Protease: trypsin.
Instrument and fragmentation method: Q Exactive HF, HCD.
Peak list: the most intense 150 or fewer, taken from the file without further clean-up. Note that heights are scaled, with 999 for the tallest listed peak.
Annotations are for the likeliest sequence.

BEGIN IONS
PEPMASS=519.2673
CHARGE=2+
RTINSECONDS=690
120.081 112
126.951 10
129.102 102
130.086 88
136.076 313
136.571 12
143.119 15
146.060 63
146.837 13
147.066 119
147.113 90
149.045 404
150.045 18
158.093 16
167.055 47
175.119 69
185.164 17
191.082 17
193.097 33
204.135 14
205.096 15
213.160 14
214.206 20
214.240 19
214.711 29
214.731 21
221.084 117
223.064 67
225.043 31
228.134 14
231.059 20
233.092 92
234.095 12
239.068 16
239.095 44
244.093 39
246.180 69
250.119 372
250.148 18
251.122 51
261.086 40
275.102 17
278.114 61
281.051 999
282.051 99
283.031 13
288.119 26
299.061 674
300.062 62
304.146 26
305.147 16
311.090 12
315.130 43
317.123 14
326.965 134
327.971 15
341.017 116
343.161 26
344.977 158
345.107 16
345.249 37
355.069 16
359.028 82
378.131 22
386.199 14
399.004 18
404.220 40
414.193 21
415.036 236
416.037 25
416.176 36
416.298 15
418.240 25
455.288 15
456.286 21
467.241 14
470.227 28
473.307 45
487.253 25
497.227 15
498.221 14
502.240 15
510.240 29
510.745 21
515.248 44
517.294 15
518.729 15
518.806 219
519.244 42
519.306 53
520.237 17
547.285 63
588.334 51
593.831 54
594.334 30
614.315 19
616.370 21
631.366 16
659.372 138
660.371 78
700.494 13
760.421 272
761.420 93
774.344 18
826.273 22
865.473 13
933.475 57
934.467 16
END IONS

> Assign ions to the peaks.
{"147.113": "y1 +K", "246.180": "y2 +V", "345.249": "y3 +V", "473.307": "y4 +Q", "588.334": "y5 +D", "659.372": "y6 +A", "760.421": "y7 +T", "278.114": "b2 +NY", "129.102": "y1-H2O", "130.086": "y1-NH3", "456.286": "y4-NH3", "261.086": "b2-NH3", "774.344": "b7-H2O", "250.119": "a2", "288.119": "int. TAD", "315.130": "int. ADQ", "343.161": "int. DQV", "416.176": "int. TADQ", "136.076": "immonium Y", "251.122": "a2 isotope", "660.371": "y6 isotope", "761.420": "y7 isotope"}

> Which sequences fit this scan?
NYTADQVVK (prob. 0.99)

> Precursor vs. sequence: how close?
That is an error of +1.1 ppm, since the calculated m/z is 519.2667.

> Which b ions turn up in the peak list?
b2.

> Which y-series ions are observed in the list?
y1, y2, y3, y4, y5, y6 and y7.